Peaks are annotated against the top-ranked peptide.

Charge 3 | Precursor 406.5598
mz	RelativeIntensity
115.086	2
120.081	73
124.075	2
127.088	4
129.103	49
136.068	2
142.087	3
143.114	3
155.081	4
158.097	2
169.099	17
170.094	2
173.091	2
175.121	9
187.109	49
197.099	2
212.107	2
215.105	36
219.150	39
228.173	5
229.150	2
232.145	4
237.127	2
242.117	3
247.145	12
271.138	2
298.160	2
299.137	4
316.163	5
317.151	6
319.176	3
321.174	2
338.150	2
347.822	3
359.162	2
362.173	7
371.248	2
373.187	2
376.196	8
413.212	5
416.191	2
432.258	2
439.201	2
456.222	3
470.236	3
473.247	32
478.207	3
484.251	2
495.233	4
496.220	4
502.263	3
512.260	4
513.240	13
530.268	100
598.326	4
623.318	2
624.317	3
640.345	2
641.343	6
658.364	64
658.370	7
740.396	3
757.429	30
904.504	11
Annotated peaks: {"y1+": 175.121, "y2+": 232.145, "y3+": 319.176, "y4+": 376.196, "y5+": 473.247, "y5++": 237.127, "y6+": 530.268, "y7+": 658.364, "y8+": 757.429, "y9+": 904.504, "b2+": 215.105, "y4-NH3+": 359.162, "y5-NH3+": 456.222, "y6-H2O+": 512.260, "y6-NH3+": 513.240, "y7-H2O+": 640.345, "y7-NH3+": 641.343, "y7-NH3++": 321.174, "y8-NH3+": 740.396, "a2+": 187.109, "int GP-CO": 127.088, "int GP": 155.081, "int VF-CO": 219.150, "int VK": 228.173, "int PGS": 242.117, "int VF": 247.145, "int GPGS": 299.137, "int DVF": 362.173, "F immonium": 120.081}
Best hit: VDVFVKGPGSGR 99%
Chemical formula: C54H88N16O16
Theoretical neutral mass: 1216.6564 Da
Error: +0.9 ppm
Bonds covered: 10 of 11
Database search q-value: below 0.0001
Protein match: Small ribosomal subunit protein uS11 (rpsK, Q8NSV5)
Position in protein: 87-98
Species: Corynebacterium glutamicum
Measured neutral mass: 1216.658 Da
Residues whose order the peaks leave open: V1-D2

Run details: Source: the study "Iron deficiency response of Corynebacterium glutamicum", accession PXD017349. The origin of the sample is Corynebacterium glutamicum ATCC 13032. Conditions of this sample: strain: ATCC 13032; genotype: wild type; material: cells; medium: glucose minimal medium; time: late exponential phase; treatment: regular iron; dose: 36 µM iron. The sample was digested using trypsin. The data come from TripleTOF 6600.